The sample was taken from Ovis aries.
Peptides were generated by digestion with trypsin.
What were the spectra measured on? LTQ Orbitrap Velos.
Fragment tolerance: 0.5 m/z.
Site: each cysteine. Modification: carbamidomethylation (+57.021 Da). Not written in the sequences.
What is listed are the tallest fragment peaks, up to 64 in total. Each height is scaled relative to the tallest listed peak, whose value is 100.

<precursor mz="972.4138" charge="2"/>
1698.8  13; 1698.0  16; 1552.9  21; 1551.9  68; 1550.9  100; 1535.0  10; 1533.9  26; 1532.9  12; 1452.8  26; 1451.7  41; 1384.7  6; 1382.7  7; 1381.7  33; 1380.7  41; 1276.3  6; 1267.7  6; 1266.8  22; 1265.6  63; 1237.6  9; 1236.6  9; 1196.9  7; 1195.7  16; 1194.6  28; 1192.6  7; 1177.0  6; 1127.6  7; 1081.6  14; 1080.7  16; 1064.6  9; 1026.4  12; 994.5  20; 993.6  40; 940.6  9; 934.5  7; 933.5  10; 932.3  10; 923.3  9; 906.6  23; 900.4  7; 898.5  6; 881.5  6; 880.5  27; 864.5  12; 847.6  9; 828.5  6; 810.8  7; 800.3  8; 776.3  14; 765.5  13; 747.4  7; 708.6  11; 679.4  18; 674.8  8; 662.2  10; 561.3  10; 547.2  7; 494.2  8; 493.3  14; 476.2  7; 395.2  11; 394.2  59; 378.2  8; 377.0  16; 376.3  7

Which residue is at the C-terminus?
Asparagine, i.e. N.

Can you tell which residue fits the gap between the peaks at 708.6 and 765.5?
With a residue mass of 57.0, glycine (G) matches the gap of 56.9.

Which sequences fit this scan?
- FFEHFGDLSNADAVM[Oxidation]NN (very strong)

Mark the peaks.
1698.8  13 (b15 isotope); 1698.0  16 (b15); 1552.9  21 (unknown); 1551.9  68 (b14 isotope); 1550.9  100 (b14); 1535.0  10 (unknown); 1533.9  26 (unknown); 1532.9  12 (unknown); 1452.8  26 (b13 isotope); 1451.7  41 (b13); 1384.7  6 (unknown); 1382.7  7 (unknown); 1381.7  33 (b12 isotope); 1380.7  41 (b12); 1276.3  6 (unknown); 1267.7  6 (unknown); 1266.8  22 (b11 isotope); 1265.6  63 (b11); 1237.6  9 (unknown); 1236.6  9 (y12); 1196.9  7 (unknown); 1195.7  16 (b10 isotope); 1194.6  28 (b10); 1192.6  7 (unknown); 1177.0  6 (unknown); 1127.6  7 (unknown); 1081.6  14 (b9 isotope); 1080.7  16 (b9); 1064.6  9 (y10); 1026.4  12 (unknown); 994.5  20 (b8 isotope); 993.6  40 (b8); 940.6  9 (unknown); 934.5  7 (unknown); 933.5  10 (unknown); 932.3  10 (unknown); 923.3  9 (unknown); 906.6  23 (b16++); 900.4  7 (unknown); 898.5  6 (unknown); 881.5  6 (b7 isotope); 880.5  27 (b7); 864.5  12 (y8); 847.6  9 (unknown); 828.5  6 (unknown); 810.8  7 (unknown); 800.3  8 (unknown); 776.3  14 (unknown); 765.5  13 (b6); 747.4  7 (b6-H2O); 708.6  11 (b5); 679.4  18 (y6); 674.8  8 (unknown); 662.2  10 (unknown); 561.3  10 (b4); 547.2  7 (y5-NH3); 494.2  8 (unknown); 493.3  14 (y4); 476.2  7 (y4-NH3); 395.2  11 (y3 isotope); 394.2  59 (y3); 378.2  8 (unknown); 377.0  16 (unknown); 376.3  7 (y3-H2O)